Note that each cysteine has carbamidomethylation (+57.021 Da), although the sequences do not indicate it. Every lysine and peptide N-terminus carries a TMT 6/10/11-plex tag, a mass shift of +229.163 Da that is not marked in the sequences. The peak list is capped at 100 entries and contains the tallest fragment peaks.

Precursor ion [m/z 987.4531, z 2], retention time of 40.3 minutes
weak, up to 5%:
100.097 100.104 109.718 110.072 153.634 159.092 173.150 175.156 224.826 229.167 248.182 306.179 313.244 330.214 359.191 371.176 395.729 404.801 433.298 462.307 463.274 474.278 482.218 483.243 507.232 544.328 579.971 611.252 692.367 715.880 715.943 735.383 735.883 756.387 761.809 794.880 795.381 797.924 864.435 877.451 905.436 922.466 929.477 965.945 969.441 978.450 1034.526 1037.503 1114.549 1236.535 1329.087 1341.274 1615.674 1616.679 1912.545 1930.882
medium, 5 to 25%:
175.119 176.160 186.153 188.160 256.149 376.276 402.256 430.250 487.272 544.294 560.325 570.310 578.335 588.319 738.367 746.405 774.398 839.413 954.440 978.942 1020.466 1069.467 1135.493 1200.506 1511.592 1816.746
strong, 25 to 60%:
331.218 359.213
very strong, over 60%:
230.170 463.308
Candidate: EAGTWMDDTCDSK (confident, 99%)
Monoisotopic mass: 1972.8912 Da; Precursor mass error: +0.2 ppm; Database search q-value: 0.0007; Protein match: Macrophage mannose receptor 1 (Mrc1, Q61830); Protein positions: 1061-1073; Neutral mass: 1972.892 Da; Order taken from the database: none
Identified fragments: y1 376.28, y2 463.31, y3 578.34, y4 738.37, y5 839.41, y6 954.44, y7 1069.47, y8 1200.51, b1 359.21, b2 430.25, b3 487.27, b4 588.32, b5 774.40, b6 905.44, b7 1020.47, b8 1135.49, b9 1236.54, b11 1511.59, y3-H2O 560.33, b4-H2O 570.31, b5-H2O 756.39, a1 331.22, a2 402.26, a5 746.41, precursor-H2O^2 978.45, precursor-NH3^2 978.94, imm(W) 159.09, whole tag 230.17

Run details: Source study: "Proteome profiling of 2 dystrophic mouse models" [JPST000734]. Derived from Mus musculus. Conditions of this sample: strain: C57BL/6 background; material: tibialis anterior muscle; health: mixed: healthy and Duchenne muscular dystrophy models; multiplexed genotypes: wild type, mdx, mdx52 (3 mice each); fraction: IEF fraction 07. Digestion protease: trypsin. Which instrument and fragmentation? Q Exactive and HCD.